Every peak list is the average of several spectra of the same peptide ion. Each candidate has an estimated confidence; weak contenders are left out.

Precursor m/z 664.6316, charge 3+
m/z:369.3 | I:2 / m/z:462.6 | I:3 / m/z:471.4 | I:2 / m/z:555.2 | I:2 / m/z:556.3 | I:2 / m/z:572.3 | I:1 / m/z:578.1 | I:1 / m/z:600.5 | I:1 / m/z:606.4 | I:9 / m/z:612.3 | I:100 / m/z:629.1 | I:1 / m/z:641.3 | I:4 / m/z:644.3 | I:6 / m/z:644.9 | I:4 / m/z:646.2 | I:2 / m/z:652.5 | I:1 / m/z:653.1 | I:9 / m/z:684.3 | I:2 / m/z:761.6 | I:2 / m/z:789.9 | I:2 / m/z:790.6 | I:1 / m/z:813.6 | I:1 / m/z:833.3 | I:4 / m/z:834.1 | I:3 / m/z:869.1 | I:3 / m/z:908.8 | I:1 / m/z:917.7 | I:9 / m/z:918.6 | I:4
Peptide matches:
1. ASPASGHQLSDQEEADHGR	very strong
Mods: none
Elemental formula: C79H122N28O33
Matched intensity: 72%
Assignments:
612.3,y17³⁺
917.7,y17²⁺
606.4,y17-H2O³⁺ or y17-NH3³⁺
641.3,y18³⁺
833.3,y15²⁺
869.1,y16²⁺
684.3,y6

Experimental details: The specimen is from Rattus norvegicus. Fragmentation type: CID. Fragments were measured at unit resolution, so match them within 0.5 m/z.